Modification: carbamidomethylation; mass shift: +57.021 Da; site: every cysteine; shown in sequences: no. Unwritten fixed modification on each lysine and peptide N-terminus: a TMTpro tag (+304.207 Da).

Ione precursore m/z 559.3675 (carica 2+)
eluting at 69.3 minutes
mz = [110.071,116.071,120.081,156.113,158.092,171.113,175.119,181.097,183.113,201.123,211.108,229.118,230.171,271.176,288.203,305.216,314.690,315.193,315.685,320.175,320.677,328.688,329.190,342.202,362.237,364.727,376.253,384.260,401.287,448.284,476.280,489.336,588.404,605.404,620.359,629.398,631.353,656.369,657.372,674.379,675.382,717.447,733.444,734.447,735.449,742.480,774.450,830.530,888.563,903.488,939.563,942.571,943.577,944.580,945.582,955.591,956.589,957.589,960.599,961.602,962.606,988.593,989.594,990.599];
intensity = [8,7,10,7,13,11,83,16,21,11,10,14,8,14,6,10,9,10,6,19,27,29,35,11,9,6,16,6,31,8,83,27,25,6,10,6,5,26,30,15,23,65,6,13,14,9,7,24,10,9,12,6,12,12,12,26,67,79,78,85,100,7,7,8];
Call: ALVELLR (0.98)
Bond coverage: 6 of 6; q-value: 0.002; Measured neutral mass: 1116.720 Da; Order not shown by the fragments: none
Fragment assignments: y1-NH3+ 158.092, y1+ 175.119, y2-NH3+ 271.176, y2+ 288.203, intact tag 305.216, int(LVE) 342.202, b1+ 376.253, y3-NH3+ 384.260, y3+ 401.287, b2+ 489.336, b3+ 588.404, y5+ 629.398, b4+ 717.447, y6+ 742.480, b5+ 830.530

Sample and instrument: Species sampled: Homo sapiens. The sample: material: cells. The peptides come from proteins digested with trypsin. Fragmentation by HCD.